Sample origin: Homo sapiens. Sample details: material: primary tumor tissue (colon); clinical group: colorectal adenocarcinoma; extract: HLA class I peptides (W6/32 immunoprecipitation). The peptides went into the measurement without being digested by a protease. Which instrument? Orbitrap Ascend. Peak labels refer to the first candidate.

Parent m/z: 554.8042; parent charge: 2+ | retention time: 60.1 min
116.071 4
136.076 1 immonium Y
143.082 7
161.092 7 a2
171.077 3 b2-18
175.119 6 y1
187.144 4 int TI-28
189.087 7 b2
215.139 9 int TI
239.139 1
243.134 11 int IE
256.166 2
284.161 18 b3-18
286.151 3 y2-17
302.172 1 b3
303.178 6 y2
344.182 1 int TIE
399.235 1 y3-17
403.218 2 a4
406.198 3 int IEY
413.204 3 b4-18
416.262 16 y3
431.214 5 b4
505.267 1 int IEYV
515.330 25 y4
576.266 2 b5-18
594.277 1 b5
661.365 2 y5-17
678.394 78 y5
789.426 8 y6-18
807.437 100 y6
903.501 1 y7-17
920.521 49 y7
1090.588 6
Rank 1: STIEYVIQR
Confidence: firm
PTMs: none
Monoisotopic mass: 1107.5924 Da
Error: +1.3 ppm
Bonds covered: 7 of 8
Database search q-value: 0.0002
Protein match: Protein transport protein Sec23B (SEC23B, Q15437)
Observed mass: 1107.594 Da